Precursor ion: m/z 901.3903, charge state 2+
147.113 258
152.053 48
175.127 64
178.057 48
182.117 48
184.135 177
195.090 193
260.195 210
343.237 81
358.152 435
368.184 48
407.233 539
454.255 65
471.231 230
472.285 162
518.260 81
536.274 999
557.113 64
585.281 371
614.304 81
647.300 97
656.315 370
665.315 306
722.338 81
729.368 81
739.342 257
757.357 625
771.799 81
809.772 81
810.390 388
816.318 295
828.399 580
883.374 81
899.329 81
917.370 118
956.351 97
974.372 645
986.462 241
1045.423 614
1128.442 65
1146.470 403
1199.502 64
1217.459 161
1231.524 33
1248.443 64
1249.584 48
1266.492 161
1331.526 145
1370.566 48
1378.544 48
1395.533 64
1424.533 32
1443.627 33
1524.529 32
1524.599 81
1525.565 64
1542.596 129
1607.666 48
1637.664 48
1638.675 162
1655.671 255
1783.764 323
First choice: GHYLNATAGTC(triox)EEM(ox)IK
Match probability: 0.45
Also possible: GHYLNATAGTC(triox)EEM(ox)LK 0.45
Measured neutral mass: 1800.766 Da
Assigned peaks (first sequence):
147.113: y1
195.090: b2
260.195: y2
343.237: y3-CH4SO
358.152: b3
407.233: y3
471.231: b4
518.260: y4-H2O
536.274: y4
585.281: b5
647.300: y5-H2O
656.315: b6
665.315: y5
729.368: a7
739.342: b7-H2O
757.357: b7
771.799: b14^2
810.390: b8-H2O
816.318: y6
828.399: b8
917.370: y7
974.372: y8
986.462: b10
1045.423: y9
1128.442: y10-H2O
1146.470: y10
1199.502: y11-H2O
1266.492: b12
1331.526: y12
1378.544: b13-NH3
1395.533: b13
1524.599: b14-H2O
1525.565: b14-NH3
1542.596: b14
1607.666: y14
1637.664: b15-H2O
1655.671: b15

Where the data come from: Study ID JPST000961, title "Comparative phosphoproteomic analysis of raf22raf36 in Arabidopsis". The analysed material came from Arabidopsis thaliana. Proteolysis: trypsin. MS/MS acquired on TripleTOF 5600.